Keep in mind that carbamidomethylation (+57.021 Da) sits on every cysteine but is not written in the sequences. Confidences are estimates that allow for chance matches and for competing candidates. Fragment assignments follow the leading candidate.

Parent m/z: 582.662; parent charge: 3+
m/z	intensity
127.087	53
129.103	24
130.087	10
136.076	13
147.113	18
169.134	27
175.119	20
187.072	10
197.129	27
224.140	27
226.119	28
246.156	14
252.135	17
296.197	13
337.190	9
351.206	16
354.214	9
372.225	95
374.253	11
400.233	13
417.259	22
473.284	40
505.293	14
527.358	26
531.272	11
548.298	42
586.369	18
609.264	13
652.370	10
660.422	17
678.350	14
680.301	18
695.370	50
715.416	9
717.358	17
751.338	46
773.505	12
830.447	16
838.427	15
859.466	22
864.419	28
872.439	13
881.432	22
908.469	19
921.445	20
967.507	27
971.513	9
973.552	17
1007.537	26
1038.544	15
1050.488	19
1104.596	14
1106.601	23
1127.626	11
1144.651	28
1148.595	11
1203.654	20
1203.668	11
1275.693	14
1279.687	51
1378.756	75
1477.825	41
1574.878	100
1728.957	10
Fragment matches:
y14 1574.878
y3 372.225
y12 1378.756
y11 1279.687
y13 1477.825
b10 1144.651
y8 967.507
y1-H2O 129.103
y1 147.113
b2-NH3 252.135
y6 717.358
y7 830.447
b3-NH3 351.206
y9 1038.544
b11 1275.693
int. PVV 296.197
y10-H2O 1148.595
b10-NH3 1127.626
y1-NH3 130.087
y3-H2O 354.214
Match: K(+43.01)PVVLQAHLDMVPQK
ID confidence: highly likely
Chemical formula: C78H132N22O21S | Intensity explained: 40% | Observed mass: 1744.964 Da | Stretches of unproven order: L5-Q6, P13-Q14

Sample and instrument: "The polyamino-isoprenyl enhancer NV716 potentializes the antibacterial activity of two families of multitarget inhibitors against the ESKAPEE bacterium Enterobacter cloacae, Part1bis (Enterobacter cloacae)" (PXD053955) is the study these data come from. Origin (species): Enterobacter cloacae. Sample details: strain: ATCC 23355; material: cell lysate; extract: streptavidin enrichment of click-labelled proteins. enzyme=trypsin. Spectra were acquired on Q Exactive Plus. Processing: isotope clusters collapsed and converted to charge 1; other peaks left as measured.